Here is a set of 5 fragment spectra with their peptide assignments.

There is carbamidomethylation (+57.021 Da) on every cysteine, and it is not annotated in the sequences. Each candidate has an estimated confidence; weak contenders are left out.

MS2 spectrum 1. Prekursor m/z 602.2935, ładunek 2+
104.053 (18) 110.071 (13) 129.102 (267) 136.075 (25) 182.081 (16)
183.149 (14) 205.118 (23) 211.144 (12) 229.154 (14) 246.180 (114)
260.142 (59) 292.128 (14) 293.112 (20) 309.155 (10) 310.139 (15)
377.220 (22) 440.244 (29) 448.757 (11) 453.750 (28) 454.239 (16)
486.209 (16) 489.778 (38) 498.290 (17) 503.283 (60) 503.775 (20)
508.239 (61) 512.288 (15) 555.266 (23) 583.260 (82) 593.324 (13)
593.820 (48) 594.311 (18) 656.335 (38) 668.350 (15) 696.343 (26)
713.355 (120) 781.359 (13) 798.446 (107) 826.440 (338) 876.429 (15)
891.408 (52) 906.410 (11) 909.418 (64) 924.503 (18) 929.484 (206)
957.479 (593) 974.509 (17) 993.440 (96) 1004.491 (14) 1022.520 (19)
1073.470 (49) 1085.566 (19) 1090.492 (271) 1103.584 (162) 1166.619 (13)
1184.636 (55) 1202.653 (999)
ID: IPSNFHPTQY
Estimated probability: 0.99
Interpreted peaks: y1 at 182.081, y2 at 310.139, y4 at 508.239, y7 at 906.410, y8 at 993.440, y9 at 1090.492, b2 at 211.144, b6 at 696.343, y2-H2O at 292.128, y2-NH3 at 293.112, y9-NH3 at 1073.470, b8-H2O at 876.429, b9-H2O at 1004.491, a2 at 183.149, a6 at 668.350, H immonium at 110.071, Y immonium at 136.075

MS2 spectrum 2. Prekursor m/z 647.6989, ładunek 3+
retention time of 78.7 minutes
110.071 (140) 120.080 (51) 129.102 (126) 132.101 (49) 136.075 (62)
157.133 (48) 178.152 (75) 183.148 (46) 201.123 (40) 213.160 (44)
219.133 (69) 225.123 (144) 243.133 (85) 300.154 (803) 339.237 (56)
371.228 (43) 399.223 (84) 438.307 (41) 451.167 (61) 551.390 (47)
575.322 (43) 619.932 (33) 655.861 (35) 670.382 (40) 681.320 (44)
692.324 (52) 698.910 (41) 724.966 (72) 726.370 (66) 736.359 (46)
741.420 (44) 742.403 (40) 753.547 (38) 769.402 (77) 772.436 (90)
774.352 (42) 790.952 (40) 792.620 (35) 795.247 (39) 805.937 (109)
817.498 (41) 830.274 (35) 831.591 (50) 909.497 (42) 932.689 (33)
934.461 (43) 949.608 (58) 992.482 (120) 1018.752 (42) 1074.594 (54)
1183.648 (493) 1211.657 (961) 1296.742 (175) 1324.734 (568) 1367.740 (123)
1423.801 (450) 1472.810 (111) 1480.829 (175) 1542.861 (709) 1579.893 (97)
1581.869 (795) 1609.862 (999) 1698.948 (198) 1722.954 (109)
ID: (ac)-SIGVPIKVLHEAEGHIVT
Estimated probability: 0.90
Interpreted peaks: y2 at 219.133, y7 at 726.370, y9 at 992.482, y14 at 1542.861, y16 at 1698.948, b2 at 243.133, b3 at 300.154, b4 at 399.223, b9 at 949.608, b14 at 1472.810, b15 at 1609.862, b16 at 1722.954, y2-H2O at 201.123, b2-H2O at 225.123, a4 at 371.228, a15 at 1581.869, int(PIK) at 339.237, int(VPIK) at 438.307, int(PIKVL) at 551.390, H immonium at 110.071

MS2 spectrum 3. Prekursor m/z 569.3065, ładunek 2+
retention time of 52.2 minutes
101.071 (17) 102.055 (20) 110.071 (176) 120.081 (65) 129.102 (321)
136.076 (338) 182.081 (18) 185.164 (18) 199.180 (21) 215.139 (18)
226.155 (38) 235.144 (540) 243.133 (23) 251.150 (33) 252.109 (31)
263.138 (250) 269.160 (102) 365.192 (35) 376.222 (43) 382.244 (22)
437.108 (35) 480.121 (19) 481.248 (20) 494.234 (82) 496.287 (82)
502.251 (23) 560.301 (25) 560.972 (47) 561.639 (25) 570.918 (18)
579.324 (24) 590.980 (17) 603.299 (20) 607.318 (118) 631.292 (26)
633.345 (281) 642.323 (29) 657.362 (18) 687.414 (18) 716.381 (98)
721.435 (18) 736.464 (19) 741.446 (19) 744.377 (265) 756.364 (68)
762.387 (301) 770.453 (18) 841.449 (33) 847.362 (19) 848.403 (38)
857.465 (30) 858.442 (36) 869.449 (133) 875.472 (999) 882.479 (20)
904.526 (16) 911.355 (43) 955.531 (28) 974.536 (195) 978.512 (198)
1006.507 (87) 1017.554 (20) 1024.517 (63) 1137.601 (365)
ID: YVLEHNLHL
Estimated probability: 0.99
Interpreted peaks: y2 at 269.160, y3 at 382.244, y4 at 496.287, y5 at 633.345, y6 at 762.387, y7 at 875.472, y8 at 974.536, b2 at 263.138, b3 at 376.222, b5 at 642.323, b6 at 756.364, b7 at 869.449, b8 at 1006.507, y2-H2O at 251.150, y6-H2O at 744.377, y7-H2O at 857.465, y7-NH3 at 858.442, a2 at 235.144, a7 at 841.449, a8 at 978.512, precursor-H2O 2+ at 560.301, precursor at 1137.601, int(LE-CO) at 215.139, int(LE) at 243.133, int(HN) at 252.109, int(HNL) at 365.192, int(LEHN) at 494.234, int(HNLH) at 502.251, E immonium at 102.055, H immonium at 110.071, Y immonium at 136.076

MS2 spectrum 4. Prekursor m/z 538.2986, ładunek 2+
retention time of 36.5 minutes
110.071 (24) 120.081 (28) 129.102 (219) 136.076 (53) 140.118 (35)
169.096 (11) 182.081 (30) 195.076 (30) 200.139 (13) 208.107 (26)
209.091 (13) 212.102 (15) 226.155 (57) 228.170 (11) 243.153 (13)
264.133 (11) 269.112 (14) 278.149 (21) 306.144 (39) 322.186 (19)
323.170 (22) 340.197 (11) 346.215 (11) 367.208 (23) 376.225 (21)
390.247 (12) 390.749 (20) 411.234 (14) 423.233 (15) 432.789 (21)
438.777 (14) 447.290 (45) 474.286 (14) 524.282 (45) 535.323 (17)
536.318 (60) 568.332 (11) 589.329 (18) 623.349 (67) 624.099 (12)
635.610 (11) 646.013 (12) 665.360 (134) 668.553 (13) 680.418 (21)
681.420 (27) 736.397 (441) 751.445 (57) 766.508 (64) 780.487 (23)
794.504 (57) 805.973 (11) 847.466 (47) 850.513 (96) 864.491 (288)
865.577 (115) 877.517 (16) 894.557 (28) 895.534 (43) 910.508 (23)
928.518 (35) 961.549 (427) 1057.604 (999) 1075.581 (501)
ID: NPKAEITRF
Estimated probability: 0.99
Interpreted peaks: y2 at 322.186, y3 at 423.233, y4 at 536.318, y5 at 665.360, y6 at 736.397, y7 at 864.491, y8 at 961.549, b2 at 212.102, b3 at 340.197, b4 at 411.234, b8 at 910.508, y7-NH3 at 847.466, b2-NH3 at 195.076, b3-NH3 at 323.170, precursor at 1075.581, F immonium at 120.081

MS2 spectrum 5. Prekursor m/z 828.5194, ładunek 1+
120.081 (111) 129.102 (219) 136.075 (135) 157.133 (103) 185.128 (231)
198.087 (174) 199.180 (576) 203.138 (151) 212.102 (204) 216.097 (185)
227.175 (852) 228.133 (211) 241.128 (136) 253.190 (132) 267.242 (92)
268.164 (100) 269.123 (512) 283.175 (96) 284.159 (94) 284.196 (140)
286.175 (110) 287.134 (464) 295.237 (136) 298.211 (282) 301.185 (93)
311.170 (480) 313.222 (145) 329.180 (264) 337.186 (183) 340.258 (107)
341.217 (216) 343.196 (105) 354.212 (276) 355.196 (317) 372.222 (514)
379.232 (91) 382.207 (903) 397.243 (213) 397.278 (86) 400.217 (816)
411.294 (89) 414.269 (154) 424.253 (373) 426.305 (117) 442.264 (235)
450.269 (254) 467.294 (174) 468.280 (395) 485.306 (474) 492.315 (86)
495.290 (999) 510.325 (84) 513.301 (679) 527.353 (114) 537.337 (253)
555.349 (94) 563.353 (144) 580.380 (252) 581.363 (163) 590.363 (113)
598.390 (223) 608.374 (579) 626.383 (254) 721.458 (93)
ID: LLGSALALA
Estimated probability: 0.90
Interpreted peaks: y2 at 203.138, b2 at 227.175, b3 at 284.196, b5 at 442.264, b6 at 555.349, b7 at 626.383, y2-H2O at 185.128, b5-H2O at 424.253, b6-H2O at 537.337, b7-H2O at 608.374, b8-H2O at 721.458, a2 at 199.180, a5 at 414.269, a6 at 527.353, a7 at 598.390, int(GSA-H2O) at 198.087, int(GSA) at 216.097, int(LAL) at 298.211, int(SALA) at 343.196
Probable second peptide in the scan: AGVTALLAL, 1+, precursor 828.52. Ions: b3 at 228.133, b4 at 329.180, b5 at 400.217, b6 at 513.301

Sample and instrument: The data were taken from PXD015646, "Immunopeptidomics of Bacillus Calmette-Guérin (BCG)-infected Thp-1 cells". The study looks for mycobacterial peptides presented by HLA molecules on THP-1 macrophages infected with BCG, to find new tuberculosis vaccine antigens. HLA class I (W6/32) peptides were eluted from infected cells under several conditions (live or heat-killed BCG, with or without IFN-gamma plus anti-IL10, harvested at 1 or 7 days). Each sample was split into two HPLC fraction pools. Digestion protocol: none (no protease). Acquisition instrument: Orbitrap Fusion Lumos.